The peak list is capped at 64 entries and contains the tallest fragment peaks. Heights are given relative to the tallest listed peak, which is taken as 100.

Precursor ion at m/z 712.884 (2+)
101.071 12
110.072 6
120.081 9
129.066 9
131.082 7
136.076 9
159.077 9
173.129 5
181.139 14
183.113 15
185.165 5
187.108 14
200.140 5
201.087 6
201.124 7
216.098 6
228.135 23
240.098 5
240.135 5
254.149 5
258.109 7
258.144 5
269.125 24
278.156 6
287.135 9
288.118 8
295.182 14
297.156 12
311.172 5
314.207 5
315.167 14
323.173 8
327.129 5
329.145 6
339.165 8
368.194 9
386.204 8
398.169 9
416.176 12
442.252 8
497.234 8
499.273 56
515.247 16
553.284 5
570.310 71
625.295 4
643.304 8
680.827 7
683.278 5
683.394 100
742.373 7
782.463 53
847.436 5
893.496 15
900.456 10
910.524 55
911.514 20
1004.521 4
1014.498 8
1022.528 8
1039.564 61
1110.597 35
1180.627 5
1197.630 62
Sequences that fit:
1. GAVSAEQVIAGFNR(+6.02) (0.99)
Modified residues: a heavy SILAC label on R14 | Formula: C55[13C]6H99N19O20 | Calculated mass: 1423.7515 Da | Bond coverage: 12 of 13 | Protein's organism: Homo sapiens
Interpreted peaks:
101.071 → a2
120.081 → imm. F
129.066 → b2
131.082 → int(SA-CO)
159.077 → int(SA)
181.139 → y1
187.108 → int(VS)
200.140 → a3
201.087 → int(AE)
228.135 → b3
240.098 → int(EQ-H2O)
240.135 → int(AVS-H2O)
258.109 → int(EQ)
258.144 → int(AVS)
278.156 → y2-NH3
288.118 → int(SAE)
295.182 → y2
297.156 → b4-H2O
315.167 → b4
329.145 → int(AEQ)
368.194 → b5-H2O
386.204 → b5
416.176 → int(SAEQ)
442.252 → y3
497.234 → b6-H2O
499.273 → y4
515.247 → b6
553.284 → y5-NH3
570.310 → y5
625.295 → b7-H2O
643.304 → b7
683.394 → y6
742.373 → b8
782.463 → y7
893.496 → y8-NH3
910.524 → y8
1022.528 → y9-NH3
1039.564 → y9
1110.597 → y10
1197.630 → y11

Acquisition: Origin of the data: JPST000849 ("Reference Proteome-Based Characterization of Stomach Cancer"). Organism: Homo sapiens. The sample: strain: SNU-1; material: cells; health: stomach cancer; fraction: fraction 7. Proteins were subjected to digestion with trypsin. Instrument used: Q Exactive. Fragmentation used: HCD.